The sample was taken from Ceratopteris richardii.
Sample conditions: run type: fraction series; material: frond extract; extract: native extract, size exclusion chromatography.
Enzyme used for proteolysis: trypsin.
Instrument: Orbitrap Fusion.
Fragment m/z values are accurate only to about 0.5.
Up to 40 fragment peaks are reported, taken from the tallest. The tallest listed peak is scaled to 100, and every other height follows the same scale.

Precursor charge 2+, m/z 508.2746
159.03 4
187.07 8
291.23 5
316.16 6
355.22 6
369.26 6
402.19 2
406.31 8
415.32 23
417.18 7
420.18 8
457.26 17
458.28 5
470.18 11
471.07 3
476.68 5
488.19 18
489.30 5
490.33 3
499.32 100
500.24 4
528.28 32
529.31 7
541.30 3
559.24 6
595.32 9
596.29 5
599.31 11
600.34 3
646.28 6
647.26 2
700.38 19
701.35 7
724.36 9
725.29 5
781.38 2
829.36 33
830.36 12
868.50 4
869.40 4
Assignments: 457.26: y5+, 528.28: y6+ +A, 599.31: y7+ +A, 700.38: y8+ +T, 829.36: y9+ +E, 415.32: y9++, 187.07: b2+ +SV, 316.16: b3+ +E, 417.18: b4+ +T, 488.19: b5+ +A, 559.24: b6+ +A, 869.40: b10+, 406.31: y9-H2O++, 470.18: b5-H2O+, 541.30: b6-H2O+, 781.38: b9-NH3+, 159.03: a2+, 499.32: parent-H2O++, 458.28: y5+ 13C, 471.07: b5-H2O+ 13C, 489.30: b5+ 13C, 529.31: y6+ 13C, 600.34: y7+ 13C, 701.35: y8+ 13C, 830.36: y9+ 13C
Match: SVETAAPAAAK
Probability correct: 99%
Intensity explained: 81%
Species: Ceratopteris richardii
Neutral mass: 1014.535 Da
Order taken from the database: S1-V2, P7-A10